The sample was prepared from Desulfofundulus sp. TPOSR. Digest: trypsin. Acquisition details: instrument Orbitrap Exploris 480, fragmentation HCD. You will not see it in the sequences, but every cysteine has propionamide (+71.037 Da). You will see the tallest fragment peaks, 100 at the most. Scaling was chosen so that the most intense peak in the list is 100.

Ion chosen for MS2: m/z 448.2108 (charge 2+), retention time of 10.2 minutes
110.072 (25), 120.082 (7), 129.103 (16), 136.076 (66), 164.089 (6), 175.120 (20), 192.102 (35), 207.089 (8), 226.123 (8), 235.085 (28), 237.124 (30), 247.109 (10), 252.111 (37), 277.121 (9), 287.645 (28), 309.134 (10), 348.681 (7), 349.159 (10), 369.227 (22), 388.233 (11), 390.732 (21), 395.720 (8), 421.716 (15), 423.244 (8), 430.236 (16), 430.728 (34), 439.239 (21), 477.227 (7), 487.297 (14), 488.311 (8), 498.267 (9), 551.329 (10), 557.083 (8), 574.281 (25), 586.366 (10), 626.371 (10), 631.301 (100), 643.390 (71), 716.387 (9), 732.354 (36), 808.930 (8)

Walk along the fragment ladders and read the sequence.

The precursor is at m/z 448.2108, its charge is 2+, and its neutral mass is 894.407 Da.

y series from the C-terminal end, starting value H2O + H+ (19.018):
y1 175.120: +156.102 = R
y3 477.227: +302.107 = possibly C(+71.04) + Q (order not shown)
y4 574.281: +97.054 = P
y5 631.301: +57.020 = G
y6 732.354: +101.053 = T
What remains between the final y ion and the whole peptide (MH+)? 163.06 = Y

So far the sequence reads YTGP{302.107}R, with masses in place of the unread parts.

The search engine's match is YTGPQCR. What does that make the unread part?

302.107 = QC[+71.0371] (calculated 302.105)
The whole peptide comes to 894.402 Da, against 894.407 measured.

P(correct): 0.99
Peak identities: 631.301 (y5), 136.076 (immonium Y), 732.354 (y6), 237.124 (a2), 287.645 (y4^2), 574.281 (y4), 175.120 (y1), 247.109 (b2-H2O), 477.227 (y3)